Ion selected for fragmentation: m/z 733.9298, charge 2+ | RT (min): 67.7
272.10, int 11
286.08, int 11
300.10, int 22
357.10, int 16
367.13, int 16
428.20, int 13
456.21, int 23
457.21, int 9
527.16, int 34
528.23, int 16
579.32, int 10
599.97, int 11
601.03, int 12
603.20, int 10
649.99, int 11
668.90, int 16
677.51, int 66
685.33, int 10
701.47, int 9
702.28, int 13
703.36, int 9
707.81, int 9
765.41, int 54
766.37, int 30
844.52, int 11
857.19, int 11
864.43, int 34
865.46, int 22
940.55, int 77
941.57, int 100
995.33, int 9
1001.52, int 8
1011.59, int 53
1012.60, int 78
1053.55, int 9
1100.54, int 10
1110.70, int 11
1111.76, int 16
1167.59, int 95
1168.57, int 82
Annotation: -
Suggested sequence: none found

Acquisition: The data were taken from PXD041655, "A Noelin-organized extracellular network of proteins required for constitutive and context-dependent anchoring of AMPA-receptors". Species in the dataset: Mus musculus and Rattus norvegicus. Recorded for this sample: method: Orbitrap Elite, nanoLC-MS/MS, CID top-10, positive; genotype: wild type; treatment: affinity purification with anti-GluA1-4 antibody mix. Enzyme: trypsin. Fragmentation mode: CID. Fragment m/z values are accurate only to about 0.5.